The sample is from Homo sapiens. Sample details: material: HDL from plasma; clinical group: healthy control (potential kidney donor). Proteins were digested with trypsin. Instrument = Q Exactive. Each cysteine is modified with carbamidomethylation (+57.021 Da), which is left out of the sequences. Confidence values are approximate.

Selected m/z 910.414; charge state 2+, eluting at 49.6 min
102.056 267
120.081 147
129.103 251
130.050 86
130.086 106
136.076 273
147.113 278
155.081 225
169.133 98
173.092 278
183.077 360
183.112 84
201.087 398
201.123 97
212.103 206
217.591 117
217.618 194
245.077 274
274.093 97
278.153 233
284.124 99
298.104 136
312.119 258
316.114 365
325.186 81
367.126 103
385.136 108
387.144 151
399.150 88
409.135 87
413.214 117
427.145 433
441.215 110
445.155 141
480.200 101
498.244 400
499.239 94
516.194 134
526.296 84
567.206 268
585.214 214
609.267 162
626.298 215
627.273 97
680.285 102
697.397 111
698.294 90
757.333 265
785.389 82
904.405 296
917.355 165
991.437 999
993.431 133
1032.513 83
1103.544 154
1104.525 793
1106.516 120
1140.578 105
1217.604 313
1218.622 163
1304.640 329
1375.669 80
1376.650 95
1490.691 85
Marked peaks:
  147.113 y1
  278.153 y2
  441.215 y3
  498.244 y4
  626.298 y5
  757.333 y6
  904.405 y7
  991.437 y8
  1104.525 y9
  1217.604 y10
  1304.640 y11
  1375.669 y12
  1490.691 y13
  201.087 b2
  445.155 b4
  516.194 b5
  129.103 y1-H2O
  130.086 y1-NH3
  609.267 y5-NH3
  183.077 b2-H2O
  312.119 b3-H2O
  427.145 b4-H2O
  585.214 b6-H2O
  698.294 b7-H2O
  102.056 a1
  173.092 a2
  183.112 int. SL-H2O
  201.123 int. SL
  245.077 int. ED
  298.104 int. AED-H2O
  316.114 int. AED
  120.081 imm F
  136.076 imm Y
Proposed peptide: EAEDASLLSFMQGYMK
Estimated confidence: 99%
Calculated mass: 1818.8168 Da; Bond coverage: 14 of 15; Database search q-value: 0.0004; Taxon: Homo sapiens; Specificity: one end was not made by the enzyme